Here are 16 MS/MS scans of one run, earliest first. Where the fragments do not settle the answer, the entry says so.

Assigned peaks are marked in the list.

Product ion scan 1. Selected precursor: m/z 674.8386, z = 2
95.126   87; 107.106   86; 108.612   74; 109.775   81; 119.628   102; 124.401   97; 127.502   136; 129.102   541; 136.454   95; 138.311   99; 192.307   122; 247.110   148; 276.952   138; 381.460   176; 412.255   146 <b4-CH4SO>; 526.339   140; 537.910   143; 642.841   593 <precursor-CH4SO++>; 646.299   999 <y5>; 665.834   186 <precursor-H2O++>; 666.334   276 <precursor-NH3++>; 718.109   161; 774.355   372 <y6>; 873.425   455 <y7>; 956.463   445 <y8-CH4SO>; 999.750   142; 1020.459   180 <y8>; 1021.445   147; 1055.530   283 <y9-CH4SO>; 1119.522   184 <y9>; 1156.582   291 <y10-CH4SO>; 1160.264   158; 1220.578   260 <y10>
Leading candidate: KTVM[Oxidation]VQPNM[Dioxidation]PR
Confidence in the match: fairly high
Also possible: none in contention
Modified residues: oxidation on M4 and dioxidation on M9 | Precursor mass error: -0.9 ppm | Share of listed intensity explained: 62% | Bonds covered: 6 of 10

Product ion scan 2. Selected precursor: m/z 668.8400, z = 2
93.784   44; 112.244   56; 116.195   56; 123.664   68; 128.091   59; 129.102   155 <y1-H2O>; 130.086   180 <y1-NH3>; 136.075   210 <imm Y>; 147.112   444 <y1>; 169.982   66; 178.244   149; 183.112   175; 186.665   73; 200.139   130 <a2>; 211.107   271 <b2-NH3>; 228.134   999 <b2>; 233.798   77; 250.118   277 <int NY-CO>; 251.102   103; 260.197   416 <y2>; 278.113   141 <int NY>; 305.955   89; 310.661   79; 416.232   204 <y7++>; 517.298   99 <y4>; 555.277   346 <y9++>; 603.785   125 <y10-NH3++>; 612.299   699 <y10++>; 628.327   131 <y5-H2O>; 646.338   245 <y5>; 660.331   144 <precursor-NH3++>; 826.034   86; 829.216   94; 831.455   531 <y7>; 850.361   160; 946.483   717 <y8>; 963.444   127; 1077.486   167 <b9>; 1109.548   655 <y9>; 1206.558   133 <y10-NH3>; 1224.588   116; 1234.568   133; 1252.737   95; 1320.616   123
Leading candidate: INYN[Deamidated]GKEQEIK
Confidence in the match: high
Also possible: none in contention
Modified residues: deamidation on N4 | Precursor mass error: -1.2 ppm | Share of listed intensity explained: 79% | Bonds covered: 8 of 10

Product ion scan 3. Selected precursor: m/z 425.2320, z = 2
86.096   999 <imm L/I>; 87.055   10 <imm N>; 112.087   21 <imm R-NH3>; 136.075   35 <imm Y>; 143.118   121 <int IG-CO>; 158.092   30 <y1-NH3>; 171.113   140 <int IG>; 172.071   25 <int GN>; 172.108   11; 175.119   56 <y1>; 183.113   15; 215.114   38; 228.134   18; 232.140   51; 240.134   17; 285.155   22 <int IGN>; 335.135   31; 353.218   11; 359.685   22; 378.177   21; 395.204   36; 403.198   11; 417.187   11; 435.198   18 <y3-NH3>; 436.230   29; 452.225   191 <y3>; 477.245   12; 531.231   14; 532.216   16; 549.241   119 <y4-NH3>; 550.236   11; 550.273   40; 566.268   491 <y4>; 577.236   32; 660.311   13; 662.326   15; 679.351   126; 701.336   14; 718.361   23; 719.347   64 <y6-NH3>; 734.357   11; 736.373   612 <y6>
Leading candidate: IIGNNYR
Confidence in the match: low
Also possible: [Delta:H(2)C(2)]-VNYGKSR - very low
Another sequence also explains some of the peaks.

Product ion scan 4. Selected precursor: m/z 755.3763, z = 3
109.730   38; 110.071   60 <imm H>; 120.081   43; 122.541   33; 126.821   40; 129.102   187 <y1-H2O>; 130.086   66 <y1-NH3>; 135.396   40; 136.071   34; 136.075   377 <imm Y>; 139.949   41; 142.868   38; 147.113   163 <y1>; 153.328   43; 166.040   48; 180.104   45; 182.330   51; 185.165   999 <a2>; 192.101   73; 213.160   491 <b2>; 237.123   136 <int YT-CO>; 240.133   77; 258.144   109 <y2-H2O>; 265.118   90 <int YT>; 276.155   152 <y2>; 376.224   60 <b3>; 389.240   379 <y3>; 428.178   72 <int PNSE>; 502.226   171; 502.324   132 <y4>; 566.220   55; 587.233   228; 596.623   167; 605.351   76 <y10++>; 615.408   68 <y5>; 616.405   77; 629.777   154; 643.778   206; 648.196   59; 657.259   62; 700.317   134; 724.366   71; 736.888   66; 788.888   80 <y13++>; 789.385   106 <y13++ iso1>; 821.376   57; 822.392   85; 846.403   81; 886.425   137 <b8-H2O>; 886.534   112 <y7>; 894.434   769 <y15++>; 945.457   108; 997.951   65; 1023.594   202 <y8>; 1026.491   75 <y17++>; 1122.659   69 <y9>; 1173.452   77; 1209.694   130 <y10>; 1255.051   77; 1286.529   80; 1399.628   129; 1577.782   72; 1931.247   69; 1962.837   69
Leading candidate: VIYTPNSEC[Trioxidation]SVHRDIIIEK
Confidence in the match: fairly high
Also possible: none in contention
Modified residues: trioxidation on C9 | Precursor mass error: -3.7 ppm | Share of listed intensity explained: 63% | Bonds covered: 13 of 18

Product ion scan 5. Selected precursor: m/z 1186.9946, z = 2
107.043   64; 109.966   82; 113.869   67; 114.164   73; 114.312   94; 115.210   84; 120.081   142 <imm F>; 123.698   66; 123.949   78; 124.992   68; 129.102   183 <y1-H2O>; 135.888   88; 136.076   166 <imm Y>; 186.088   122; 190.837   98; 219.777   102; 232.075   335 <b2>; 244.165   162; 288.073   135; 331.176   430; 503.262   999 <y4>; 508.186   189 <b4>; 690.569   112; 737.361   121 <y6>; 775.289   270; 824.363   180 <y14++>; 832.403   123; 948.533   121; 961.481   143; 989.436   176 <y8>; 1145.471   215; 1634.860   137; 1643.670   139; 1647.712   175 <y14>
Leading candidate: AC[Carbamidomethyl]FEM[Oxidation]AGAEIC[Carbamidomethyl]QHDAYP[Oxidation]GWK
Confidence in the match: very low
Also possible: AC[Carbamidomethyl]FEM[Oxidation]AGAEIC[Carbamidomethyl]QHDAYPGW[Oxidation]K - very low
The fragments leave the site open.

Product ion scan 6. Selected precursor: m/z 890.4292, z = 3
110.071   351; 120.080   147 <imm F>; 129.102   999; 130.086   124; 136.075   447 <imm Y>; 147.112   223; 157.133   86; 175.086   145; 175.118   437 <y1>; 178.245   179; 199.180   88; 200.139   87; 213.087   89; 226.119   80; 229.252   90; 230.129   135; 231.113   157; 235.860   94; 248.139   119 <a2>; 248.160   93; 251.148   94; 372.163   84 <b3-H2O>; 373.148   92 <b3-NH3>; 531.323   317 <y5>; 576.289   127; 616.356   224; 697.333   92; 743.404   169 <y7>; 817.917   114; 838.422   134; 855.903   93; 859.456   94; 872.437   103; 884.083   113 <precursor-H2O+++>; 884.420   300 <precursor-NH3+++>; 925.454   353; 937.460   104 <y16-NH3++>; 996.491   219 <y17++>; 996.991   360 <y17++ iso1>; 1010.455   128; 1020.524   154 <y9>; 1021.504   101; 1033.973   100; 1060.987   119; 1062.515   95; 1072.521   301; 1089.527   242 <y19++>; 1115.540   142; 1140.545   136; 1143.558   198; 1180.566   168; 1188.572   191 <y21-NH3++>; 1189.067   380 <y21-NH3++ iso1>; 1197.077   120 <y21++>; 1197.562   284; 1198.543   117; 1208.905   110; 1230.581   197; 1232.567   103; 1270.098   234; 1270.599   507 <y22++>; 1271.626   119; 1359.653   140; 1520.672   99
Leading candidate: QFNTGETQETLRQDYNPDGSVLR via the M+1 peak
Confidence in the match: fairly high
Also possible: none in contention
Modified residues: none | Share of listed intensity explained: 38% | Bonds covered: 8 of 22

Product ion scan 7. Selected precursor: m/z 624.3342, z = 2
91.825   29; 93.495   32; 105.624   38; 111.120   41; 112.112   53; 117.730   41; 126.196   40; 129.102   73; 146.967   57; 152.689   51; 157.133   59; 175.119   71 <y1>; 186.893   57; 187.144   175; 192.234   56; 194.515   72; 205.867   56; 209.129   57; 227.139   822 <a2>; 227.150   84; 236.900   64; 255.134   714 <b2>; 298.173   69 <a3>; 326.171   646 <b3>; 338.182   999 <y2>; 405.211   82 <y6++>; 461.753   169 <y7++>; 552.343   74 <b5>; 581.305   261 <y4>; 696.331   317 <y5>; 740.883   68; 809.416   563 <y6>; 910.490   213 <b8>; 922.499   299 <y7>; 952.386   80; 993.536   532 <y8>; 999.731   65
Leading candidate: [Delta:H(2)C(2)]-DLALLDKDYR
Confidence in the match: fairly high
Also possible: none in contention
Modified residues: an acetaldehyde adduct on the N-terminus | Precursor mass error: -1.5 ppm | Share of listed intensity explained: 81% | Bonds covered: 7 of 9

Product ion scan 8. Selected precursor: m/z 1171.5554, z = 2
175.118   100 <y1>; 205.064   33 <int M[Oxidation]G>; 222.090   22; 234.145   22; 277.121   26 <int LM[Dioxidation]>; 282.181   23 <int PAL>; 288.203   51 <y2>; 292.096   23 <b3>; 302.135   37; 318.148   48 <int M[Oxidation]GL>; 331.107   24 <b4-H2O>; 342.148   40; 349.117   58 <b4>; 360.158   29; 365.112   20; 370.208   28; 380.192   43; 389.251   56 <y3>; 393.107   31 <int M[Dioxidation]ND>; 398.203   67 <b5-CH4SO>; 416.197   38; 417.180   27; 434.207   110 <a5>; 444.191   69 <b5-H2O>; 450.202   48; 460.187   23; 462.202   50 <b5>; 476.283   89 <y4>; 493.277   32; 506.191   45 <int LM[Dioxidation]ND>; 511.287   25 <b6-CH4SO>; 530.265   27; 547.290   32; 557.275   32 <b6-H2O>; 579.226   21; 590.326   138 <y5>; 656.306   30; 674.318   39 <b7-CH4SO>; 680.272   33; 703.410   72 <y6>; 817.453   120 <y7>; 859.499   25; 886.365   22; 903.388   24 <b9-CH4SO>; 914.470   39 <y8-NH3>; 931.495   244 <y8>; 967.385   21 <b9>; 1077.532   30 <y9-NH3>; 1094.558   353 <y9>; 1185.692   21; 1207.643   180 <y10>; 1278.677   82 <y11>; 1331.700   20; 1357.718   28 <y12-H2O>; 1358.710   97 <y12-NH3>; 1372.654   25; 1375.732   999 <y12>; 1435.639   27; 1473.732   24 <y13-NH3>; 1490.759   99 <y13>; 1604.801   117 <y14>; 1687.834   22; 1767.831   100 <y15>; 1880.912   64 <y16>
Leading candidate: GSM[Oxidation]GLLM[Dioxidation]NDPALYNNLNSTLR
Confidence in the match: fairly high
Also possible: none in contention
Modified residues: oxidation on M3 and dioxidation on M7 | Precursor mass error: -3.4 ppm | Share of listed intensity explained: 84% | Bonds covered: 18 of 20

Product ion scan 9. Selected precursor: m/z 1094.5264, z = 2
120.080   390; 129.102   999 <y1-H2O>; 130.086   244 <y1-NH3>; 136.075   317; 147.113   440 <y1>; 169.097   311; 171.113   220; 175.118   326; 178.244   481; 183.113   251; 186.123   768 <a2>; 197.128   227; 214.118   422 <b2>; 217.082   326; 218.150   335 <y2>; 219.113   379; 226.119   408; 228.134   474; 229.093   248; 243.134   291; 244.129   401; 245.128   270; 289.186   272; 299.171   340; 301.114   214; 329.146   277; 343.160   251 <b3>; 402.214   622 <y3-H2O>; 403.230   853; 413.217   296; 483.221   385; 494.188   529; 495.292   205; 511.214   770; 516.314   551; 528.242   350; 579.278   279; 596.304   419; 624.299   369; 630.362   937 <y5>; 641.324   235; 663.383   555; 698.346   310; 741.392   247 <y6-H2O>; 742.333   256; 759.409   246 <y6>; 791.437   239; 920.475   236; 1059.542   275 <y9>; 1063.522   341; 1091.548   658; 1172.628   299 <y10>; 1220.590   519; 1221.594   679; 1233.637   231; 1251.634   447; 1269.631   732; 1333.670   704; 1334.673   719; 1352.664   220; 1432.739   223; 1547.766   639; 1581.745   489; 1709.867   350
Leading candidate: NVETDEDNVINSVEPLW[Oxidation]AK
Confidence in the match: very low
Also possible: none in contention

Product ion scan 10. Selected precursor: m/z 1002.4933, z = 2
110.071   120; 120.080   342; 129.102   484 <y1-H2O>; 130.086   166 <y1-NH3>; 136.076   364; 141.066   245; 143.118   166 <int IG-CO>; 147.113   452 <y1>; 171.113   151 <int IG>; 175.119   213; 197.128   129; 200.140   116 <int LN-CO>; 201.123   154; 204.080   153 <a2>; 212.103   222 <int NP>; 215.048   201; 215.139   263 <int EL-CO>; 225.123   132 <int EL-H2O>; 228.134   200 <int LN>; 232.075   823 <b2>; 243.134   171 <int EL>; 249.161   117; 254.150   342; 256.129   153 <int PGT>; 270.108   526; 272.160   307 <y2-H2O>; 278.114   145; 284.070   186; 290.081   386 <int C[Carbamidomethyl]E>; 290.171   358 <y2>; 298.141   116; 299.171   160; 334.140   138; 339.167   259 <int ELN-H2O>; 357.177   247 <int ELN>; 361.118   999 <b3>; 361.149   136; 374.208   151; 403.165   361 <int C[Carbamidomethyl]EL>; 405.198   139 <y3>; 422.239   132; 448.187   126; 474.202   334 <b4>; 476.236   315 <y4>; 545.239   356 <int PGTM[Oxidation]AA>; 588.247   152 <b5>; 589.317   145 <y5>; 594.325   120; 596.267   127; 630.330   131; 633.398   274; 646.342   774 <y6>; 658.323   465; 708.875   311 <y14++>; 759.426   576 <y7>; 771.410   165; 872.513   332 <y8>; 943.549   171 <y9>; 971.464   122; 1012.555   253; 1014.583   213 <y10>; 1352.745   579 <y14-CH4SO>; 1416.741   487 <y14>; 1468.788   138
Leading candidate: AC[Carbamidomethyl]ELNPGTM[Oxidation]AAIIGLADE[Methyl]K
Confidence in the match: medium
Also possible: AC[Carbamidomethyl]ELNP[Oxidation]GTMAAIIGLADE[Methyl]K - very low
The fragments leave the site open.

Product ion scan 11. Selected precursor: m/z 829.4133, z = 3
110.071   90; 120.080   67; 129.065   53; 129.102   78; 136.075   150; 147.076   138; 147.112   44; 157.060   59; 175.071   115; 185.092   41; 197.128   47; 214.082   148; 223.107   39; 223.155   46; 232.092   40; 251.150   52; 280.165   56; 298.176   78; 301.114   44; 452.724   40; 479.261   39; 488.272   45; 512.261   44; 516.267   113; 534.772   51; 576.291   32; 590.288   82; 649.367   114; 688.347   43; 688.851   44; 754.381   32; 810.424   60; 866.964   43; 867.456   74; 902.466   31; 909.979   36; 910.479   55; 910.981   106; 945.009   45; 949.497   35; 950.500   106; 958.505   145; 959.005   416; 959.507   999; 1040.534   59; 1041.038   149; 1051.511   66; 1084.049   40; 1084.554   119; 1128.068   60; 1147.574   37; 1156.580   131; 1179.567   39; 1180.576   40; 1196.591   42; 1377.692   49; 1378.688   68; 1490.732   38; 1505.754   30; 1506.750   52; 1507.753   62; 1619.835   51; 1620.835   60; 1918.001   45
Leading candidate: no peptide assigned

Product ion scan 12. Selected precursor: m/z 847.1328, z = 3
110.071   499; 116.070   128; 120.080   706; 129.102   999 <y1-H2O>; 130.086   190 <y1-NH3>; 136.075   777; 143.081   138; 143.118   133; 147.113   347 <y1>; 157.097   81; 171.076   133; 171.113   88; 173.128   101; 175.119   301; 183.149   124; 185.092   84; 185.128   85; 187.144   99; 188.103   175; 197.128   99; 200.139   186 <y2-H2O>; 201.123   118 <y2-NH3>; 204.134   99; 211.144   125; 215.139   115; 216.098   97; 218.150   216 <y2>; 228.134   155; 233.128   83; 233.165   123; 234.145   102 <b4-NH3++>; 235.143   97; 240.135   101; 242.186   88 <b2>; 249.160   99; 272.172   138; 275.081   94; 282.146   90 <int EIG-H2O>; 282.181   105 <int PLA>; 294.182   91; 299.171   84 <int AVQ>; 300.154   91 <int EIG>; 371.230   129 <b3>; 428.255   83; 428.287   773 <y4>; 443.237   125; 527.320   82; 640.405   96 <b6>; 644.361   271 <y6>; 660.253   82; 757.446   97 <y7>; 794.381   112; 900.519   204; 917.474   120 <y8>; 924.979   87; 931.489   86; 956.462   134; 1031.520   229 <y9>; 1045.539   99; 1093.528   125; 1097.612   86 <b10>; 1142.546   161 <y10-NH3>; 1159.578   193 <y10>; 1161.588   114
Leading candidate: IKEIGVNLE[Methyl]SLAVQNC[Carbamidomethyl]ISEPLAK
Confidence in the match: fairly high
Also possible: none in contention
Modified residues: methylation on E9 and carbamidomethylation on C16 | Precursor mass error: +1.5 ppm | Share of listed intensity explained: 42% | Bonds covered: 12 of 22

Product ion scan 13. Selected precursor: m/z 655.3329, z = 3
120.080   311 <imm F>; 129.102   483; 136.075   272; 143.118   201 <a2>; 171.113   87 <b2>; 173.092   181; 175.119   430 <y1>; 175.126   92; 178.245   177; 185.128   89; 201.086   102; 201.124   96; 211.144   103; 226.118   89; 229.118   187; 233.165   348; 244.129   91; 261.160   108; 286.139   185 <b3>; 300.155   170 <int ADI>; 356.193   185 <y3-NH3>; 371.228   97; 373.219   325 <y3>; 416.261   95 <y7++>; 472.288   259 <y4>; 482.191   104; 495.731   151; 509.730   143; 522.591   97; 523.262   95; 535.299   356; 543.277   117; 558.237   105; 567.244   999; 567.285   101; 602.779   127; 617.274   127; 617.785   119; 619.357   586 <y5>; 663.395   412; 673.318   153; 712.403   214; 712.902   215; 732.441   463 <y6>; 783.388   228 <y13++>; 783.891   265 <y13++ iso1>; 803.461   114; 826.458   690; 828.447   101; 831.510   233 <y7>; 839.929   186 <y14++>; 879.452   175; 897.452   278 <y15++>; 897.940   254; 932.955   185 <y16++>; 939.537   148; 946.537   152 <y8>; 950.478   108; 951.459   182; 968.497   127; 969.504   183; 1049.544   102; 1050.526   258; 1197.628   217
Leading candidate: VADIPLQNEDVLFVPTR with a potassium ion in place of a proton (+37.956 Da); the site is not settled
Confidence in the match: fairly high
Also possible: none in contention

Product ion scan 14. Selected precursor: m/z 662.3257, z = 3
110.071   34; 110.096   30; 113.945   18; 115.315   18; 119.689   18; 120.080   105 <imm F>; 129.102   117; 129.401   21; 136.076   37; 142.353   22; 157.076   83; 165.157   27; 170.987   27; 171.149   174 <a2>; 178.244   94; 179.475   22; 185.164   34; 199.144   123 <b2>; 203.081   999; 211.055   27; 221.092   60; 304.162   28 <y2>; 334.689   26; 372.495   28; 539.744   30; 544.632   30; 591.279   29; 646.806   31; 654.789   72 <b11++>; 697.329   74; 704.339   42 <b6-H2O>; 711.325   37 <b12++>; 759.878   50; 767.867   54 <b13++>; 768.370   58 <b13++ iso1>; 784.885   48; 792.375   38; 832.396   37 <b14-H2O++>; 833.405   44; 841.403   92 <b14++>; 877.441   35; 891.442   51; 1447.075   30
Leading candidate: VVIKDEEDVDQILFVW with a potassium ion in place of a proton (+37.956 Da) (unlocalised)
Confidence in the match: low
Also possible: none in contention

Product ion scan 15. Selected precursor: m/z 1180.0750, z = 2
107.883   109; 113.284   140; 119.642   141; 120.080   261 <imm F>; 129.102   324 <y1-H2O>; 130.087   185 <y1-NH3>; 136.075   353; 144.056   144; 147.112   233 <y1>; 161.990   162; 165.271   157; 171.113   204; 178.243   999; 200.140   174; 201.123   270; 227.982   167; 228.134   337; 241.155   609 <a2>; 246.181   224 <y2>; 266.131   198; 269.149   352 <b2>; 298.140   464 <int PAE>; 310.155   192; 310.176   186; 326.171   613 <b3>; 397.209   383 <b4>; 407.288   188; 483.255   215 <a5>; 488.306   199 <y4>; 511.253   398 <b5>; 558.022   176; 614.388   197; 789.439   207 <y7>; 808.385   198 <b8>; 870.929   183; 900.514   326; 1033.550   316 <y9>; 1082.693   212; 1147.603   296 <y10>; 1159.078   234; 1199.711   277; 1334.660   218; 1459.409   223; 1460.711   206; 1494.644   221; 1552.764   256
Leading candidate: [Delta:H(2)C(2)]-ELGANPAEFAGENPFTAEIEVK
Confidence in the match: fairly high
Also possible: none in contention
Modified residues: an acetaldehyde adduct on the N-terminus | Precursor mass error: -1.1 ppm | Share of listed intensity explained: 44% | Bonds covered: 11 of 21

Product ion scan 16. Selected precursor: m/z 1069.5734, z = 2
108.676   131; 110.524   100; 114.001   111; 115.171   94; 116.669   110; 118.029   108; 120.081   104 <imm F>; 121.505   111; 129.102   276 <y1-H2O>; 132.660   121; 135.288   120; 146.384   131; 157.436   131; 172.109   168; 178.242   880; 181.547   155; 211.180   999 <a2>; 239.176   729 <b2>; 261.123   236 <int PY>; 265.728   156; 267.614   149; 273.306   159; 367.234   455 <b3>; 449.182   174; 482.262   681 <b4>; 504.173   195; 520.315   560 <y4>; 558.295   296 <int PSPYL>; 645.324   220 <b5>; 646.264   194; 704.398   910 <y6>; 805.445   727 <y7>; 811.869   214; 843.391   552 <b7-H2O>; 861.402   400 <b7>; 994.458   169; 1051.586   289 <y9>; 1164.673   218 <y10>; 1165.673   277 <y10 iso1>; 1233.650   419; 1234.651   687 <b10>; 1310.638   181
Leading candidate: [Delta:H(2)C(2)]-LVQDYDTLIFVTPSPYLK
Confidence in the match: fairly high
Also possible: none in contention
Modified residues: an acetaldehyde adduct on the N-terminus | Precursor mass error: -1.2 ppm | Share of listed intensity explained: 66% | Bonds covered: 11 of 17

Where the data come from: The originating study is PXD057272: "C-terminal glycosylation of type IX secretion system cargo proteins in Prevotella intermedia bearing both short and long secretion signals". Source species: Prevotella intermedia ATCC 25611 = DSM 20706. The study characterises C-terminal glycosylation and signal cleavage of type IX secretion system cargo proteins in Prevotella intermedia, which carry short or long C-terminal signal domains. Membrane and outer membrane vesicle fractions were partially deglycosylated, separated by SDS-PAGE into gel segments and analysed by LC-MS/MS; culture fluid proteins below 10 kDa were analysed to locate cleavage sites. Experimental condition: strain: ATCC 25611; medium: brain-heart infusion and tryptic soy broth with hemin, vitamin K and cysteine; time: 24 h growth. The protease used was trypsin. MS used: Orbitrap Fusion Lumos.